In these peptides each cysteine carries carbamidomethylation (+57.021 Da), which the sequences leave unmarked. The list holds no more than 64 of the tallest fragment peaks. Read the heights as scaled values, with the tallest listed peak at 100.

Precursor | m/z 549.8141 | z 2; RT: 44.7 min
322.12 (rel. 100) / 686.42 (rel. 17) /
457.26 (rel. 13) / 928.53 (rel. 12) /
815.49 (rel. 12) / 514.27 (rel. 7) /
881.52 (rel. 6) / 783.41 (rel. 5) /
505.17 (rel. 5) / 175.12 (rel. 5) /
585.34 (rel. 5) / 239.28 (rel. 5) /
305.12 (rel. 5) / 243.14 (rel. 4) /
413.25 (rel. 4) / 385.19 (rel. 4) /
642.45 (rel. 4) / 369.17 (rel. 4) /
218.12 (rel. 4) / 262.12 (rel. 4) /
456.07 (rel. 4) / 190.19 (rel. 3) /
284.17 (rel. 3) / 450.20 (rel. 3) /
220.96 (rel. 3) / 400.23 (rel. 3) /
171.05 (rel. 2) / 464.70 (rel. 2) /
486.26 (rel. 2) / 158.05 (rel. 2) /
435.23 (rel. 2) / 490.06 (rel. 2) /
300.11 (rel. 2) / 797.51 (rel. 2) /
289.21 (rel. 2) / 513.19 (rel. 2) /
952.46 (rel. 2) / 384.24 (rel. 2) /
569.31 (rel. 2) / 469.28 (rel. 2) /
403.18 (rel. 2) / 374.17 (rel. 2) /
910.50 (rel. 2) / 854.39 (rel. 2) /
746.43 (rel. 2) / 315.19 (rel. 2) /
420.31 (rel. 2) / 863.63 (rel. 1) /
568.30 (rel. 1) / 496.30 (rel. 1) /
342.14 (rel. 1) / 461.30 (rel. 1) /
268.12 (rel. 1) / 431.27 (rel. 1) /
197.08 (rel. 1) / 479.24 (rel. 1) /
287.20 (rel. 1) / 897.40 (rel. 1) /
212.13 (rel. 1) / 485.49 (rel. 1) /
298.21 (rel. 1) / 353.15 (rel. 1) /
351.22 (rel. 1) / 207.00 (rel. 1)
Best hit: VALETQPAAAK
Confidence: confident, 99%
Chemical formula: C48H83N13O16 | Precursor error: +5.1 ppm | Explained intensity: 32% | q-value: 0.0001 | Taxon: Leishmania donovani | Precursor neutral mass: 1097.614 Da
Marked peaks:
171.05: b2
218.12: y2
284.17: b3
385.19: a4
413.25: b4
457.26: y5
486.26: a5
514.27: b5
585.34: y6
642.45: b6
686.42: y7
797.51: y8-H2O
815.49: y8
881.52: b9
928.53: y9

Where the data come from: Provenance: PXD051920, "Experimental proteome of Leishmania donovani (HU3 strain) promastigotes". The sample comes from Leishmania donovani. Sample details: strain: HU3; material: promastigote cells; time: mid-logarithmic growth phase; medium: RPMI with 10% fetal bovine serum and hemin. Protease: trypsin. The instrument used was LTQ Orbitrap Velos. The fragment scans are low resolution (about ±0.5 m/z).